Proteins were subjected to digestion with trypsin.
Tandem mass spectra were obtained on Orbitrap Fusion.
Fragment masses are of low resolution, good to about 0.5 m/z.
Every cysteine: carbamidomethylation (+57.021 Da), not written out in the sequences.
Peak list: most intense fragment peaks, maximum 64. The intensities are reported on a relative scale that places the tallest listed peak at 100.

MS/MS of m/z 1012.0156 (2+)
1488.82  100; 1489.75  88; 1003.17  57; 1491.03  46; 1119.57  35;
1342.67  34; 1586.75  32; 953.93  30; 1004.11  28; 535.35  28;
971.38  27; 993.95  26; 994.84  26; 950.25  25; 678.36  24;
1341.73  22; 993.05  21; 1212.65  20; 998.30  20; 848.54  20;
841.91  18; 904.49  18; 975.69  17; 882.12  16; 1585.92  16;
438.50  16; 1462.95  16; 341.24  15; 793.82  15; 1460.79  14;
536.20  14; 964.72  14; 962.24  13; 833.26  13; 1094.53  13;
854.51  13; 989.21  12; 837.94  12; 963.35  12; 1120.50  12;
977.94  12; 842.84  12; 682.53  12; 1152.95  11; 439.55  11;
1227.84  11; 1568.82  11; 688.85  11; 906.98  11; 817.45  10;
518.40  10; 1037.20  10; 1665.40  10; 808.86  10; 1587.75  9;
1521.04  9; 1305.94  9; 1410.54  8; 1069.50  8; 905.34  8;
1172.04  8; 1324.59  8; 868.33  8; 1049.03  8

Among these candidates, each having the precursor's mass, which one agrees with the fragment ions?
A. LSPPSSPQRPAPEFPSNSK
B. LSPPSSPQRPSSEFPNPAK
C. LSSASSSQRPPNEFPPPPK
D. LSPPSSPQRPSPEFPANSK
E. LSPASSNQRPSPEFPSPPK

Answer: C
In terms of matched b and y ions, the counts are 4 for A, 2 for B, 15 for C, 2 for D and 2 for E.

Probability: 0.99
Peaks accounted for:
y5+	535.35
y6+	682.53
y10+	1119.57
y13+	1491.03
y16++	868.33
b9+	904.49
b12+	1212.65
b13+	1341.73
b14+	1488.82
b15+	1585.92
y5-NH3+	518.40
b13-NH3+	1324.59
b15-NH3+	1568.82
a14+	1460.79
y3+ or b4-H2O+	341.24
precursor-H2O++	1003.17
b9+ isotope	905.34
y10+ isotope	1120.50
b14+ isotope	1489.75